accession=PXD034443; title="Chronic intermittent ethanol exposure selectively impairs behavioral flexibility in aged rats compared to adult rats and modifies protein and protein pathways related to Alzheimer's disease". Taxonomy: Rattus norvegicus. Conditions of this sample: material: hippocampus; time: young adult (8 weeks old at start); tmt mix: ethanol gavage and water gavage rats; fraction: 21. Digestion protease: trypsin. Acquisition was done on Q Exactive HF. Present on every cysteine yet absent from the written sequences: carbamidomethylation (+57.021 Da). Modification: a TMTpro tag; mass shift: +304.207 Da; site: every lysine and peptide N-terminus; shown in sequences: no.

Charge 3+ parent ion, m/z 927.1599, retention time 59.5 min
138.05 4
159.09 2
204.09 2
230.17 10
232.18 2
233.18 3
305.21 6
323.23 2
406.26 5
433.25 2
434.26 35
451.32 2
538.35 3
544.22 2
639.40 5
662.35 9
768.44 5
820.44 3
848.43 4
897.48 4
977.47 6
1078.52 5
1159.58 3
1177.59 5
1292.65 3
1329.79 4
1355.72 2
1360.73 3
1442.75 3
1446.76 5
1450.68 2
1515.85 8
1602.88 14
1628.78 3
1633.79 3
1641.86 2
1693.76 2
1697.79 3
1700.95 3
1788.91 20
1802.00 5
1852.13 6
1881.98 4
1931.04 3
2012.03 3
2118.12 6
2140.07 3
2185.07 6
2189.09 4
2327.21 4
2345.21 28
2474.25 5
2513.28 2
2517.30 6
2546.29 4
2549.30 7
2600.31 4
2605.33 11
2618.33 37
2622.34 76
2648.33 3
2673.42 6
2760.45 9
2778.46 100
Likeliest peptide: EPMWETVSGEKEETKS
Certainty: 0.99
Modifications: only the fixed ones
Calculated monoisotopic mass: 2778.4567 Da
Precursor mass error: +0.4 ppm
Share of listed intensity explained: 25%
Backbone bonds with an ion: 12 of 15
Measured neutral mass: 2778.458 Da
Residues the ladder does not order: P2-M3, G9-E10, K15-S16
Peak assignments: 159.09 [immonium W]; 305.21 [tag ion]; 406.26 [a(1)]; 434.26 [b(1)]; 538.35 [y(2)]; 544.22 [internal-PMWE]; 639.40 [y(3)]; 662.35 [b(3)]; 768.44 [y(4)]; 820.44 [a(4)]; 848.43 [b(4)]; 897.48 [y(5)]; 977.47 [b(5)]; 1078.52 [b(6)]; 1159.58 [b(7)-H2O]; 1177.59 [b(7)]; 1329.79 [y(6)]; 1450.68 [b(10)]; 1515.85 [y(8)]; 1602.88 [y(9)]; 2012.03 [b(12)]; 2118.12 [y(13)]